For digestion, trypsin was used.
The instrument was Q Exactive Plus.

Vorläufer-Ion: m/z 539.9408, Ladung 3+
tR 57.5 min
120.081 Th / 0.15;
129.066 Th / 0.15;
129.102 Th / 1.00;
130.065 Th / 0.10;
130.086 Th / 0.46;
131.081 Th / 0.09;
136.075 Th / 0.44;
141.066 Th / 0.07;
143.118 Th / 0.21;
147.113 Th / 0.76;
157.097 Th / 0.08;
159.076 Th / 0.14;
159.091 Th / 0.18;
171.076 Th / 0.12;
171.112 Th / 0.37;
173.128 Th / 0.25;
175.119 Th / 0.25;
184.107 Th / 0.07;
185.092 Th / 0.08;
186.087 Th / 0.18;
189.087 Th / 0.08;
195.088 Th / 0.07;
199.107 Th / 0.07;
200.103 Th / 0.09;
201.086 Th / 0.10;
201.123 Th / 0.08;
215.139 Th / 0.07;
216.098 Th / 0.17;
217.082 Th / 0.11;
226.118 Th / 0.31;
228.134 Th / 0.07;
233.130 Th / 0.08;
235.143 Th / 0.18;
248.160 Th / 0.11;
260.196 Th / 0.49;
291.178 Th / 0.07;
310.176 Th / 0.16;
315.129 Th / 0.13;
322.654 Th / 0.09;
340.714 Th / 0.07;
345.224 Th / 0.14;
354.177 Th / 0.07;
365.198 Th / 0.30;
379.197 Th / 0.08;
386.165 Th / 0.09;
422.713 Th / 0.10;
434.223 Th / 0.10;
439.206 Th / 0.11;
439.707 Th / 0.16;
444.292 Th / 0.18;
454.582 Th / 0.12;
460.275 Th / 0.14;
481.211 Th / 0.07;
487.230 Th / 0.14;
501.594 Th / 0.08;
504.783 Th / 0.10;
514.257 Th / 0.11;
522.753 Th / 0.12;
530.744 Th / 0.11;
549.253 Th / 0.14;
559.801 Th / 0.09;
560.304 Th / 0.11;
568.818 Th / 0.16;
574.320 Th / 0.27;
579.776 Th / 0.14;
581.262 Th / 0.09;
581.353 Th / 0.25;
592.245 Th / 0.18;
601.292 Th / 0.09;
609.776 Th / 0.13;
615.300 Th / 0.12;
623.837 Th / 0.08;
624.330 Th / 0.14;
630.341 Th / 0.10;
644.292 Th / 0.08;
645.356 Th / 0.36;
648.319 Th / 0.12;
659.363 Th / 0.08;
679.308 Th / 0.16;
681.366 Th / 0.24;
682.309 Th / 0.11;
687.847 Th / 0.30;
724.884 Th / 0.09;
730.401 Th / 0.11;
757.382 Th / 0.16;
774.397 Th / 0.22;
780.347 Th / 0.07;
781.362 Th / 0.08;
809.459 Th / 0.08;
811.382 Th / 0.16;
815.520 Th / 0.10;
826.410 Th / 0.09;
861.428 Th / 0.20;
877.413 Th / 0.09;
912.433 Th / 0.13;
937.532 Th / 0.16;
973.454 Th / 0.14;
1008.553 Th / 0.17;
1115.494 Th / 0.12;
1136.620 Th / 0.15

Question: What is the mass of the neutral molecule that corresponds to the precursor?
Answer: Multiplying (m/z − 1.00728) by 3 gives a neutral mass of 1616.801 Da.

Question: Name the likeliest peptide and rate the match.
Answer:
* DKDRELSEANAEIK (prob. 0.98)

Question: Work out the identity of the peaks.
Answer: 129.102 y1-H2O, 147.113 y1, 260.196 y2, 130.086 y1-NH3, 645.356 y6, 226.118 b2-H2O, 687.847 y12++, 574.320 y5, 774.397 y7, 861.428 y8, 757.382 b6, 579.776 b10++, 973.454 b8, 487.230 b8++, 460.275 y4, 315.129 internal EAN, 171.076 b3-H2O++, 615.300 b11++, 522.753 b9++, 630.341 y11++, 422.713 b7++, 826.410 b7-H2O, 386.165 internal EANA, 322.654 b5++, 379.197 b6++, 644.292 b5

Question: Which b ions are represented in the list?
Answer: b5, b6, b7, b8, b9, b10 and b11.

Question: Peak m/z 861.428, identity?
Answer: The ion at m/z 861.428 is y8, corresponding to the last 8 residues (SEANAEIK), charge 1+.